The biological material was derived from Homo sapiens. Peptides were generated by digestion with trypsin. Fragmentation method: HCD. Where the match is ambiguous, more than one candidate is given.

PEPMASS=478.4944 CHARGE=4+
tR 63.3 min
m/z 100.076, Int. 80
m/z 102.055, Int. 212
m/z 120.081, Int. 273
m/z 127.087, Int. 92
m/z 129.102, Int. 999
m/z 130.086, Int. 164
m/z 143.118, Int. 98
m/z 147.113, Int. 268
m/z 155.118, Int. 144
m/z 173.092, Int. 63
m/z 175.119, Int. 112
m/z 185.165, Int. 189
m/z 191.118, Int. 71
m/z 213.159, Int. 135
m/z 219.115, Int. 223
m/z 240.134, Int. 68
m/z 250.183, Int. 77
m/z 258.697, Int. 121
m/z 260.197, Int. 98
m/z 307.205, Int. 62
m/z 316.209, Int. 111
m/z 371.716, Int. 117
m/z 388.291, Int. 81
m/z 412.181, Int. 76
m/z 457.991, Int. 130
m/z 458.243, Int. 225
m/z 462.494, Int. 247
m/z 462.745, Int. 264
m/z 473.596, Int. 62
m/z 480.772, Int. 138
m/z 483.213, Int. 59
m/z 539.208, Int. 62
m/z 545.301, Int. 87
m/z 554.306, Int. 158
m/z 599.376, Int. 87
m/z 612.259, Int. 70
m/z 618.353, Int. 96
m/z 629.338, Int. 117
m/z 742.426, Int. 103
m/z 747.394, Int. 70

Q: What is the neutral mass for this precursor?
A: That works out to 1909.948 Da: (m/z − 1.00728) × 4.

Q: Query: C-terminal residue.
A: It is lysine (K).

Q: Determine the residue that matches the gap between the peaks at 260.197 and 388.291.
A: Difference 128.094, in line with lysine (K) (residue mass 128.095).

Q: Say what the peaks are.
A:
* 102.055 = imm(E)
* 120.081 = imm(F)
* 129.102 = y1-H2O
* 130.086 = y1-NH3
* 147.113 = y1
* 219.115 = a2
* 250.183 = y4-NH3 2+
* 258.697 = y4 2+
* 260.197 = y2
* 307.205 = y5-H2O 2+
* 316.209 = y5 2+
* 388.291 = y3
* 412.181 = b4-CH4SO
* 462.494 = parent-CH4SO 4+
* 462.745 = parent-CH4SO 4+ M+1
* 480.772 = y8 2+
* 545.301 = y9-H2O 2+
* 554.306 = y9 2+
* 612.259 = b6-CH4SO
* 618.353 = y10 2+

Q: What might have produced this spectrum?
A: M(ox)VNDAEKFAEEDKKLK (0.99)

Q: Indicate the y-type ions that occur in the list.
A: y1, y2, y3, y4, y5, y8, y9 and y10.